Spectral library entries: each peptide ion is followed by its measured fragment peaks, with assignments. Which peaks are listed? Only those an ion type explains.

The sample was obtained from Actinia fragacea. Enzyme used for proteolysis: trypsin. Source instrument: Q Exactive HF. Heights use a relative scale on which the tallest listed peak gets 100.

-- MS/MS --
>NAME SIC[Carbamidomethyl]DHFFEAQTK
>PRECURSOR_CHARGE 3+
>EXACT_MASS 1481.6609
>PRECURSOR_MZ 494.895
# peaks
101.071/10 Imm-Q
102.055/6 Imm-E
110.071/25 Imm-H
120.081/36 Imm-F
129.102/42 y1-18
130.086/18 y1-17
133.043/8 Imm-C(cam)
147.112/36 y1
173.128/100 a2
201.123/13 b2
248.160/15 y2
413.122/13 C[Carbamidomethyl]DH internal
447.255/7 y4
504.248/12 y8^2
560.189/6 C[Carbamidomethyl]DHF internal
641.777/19 y10^2
723.366/10 y6
870.425/10 y7
ID confidence: firm